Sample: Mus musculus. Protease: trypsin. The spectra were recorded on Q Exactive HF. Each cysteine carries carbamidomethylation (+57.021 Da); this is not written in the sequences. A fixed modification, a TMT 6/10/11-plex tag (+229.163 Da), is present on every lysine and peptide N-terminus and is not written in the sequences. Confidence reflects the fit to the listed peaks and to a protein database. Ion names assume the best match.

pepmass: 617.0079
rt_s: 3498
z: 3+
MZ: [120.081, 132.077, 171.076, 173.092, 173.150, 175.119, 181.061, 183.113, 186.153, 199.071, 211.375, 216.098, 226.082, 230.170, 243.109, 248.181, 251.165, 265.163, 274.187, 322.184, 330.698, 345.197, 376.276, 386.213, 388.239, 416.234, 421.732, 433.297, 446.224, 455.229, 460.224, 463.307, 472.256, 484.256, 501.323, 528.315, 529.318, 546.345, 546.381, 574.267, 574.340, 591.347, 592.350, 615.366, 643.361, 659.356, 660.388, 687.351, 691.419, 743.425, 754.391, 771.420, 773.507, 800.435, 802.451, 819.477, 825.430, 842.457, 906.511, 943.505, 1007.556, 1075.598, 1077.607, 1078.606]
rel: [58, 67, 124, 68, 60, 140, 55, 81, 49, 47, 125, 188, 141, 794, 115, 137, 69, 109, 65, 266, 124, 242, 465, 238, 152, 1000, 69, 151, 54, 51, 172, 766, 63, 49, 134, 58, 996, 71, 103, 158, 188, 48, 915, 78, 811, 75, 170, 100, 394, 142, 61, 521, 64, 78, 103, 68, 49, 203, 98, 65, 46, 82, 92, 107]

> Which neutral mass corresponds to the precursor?
1848.002 Da, the result of (m/z minus 1.00728) times 3.

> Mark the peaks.
376.276 → y1
463.307 → y2
592.350 → y3
691.419 → y4
819.477 → y5
906.511 → y6
1007.556 → y7
345.197 → b1
416.234 → b2
529.318 → b3
643.361 → b4
771.420 → b5
842.457 → b6
943.505 → b7
574.340 → y3-H2O
802.451 → y5-NH3
754.391 → b5-NH3
825.430 → b6-NH3
388.239 → a2
501.323 → a3
615.366 → a4
743.425 → a5
173.092 → int AT
216.098 → int SQ
243.109 → int NQ
230.170 → whole tag

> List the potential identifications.
DALNQATSQVESK (prob. 0.99)

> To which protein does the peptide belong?
Ribosome-binding protein 1 (Rrbp1, Q99PL5), residues 1010 to 1022.

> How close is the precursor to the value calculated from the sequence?
Calculation gives m/z 617.0071, hence an error of +1.3 ppm.

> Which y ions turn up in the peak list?
y1, y2, y3, y4, y5, y6 and y7.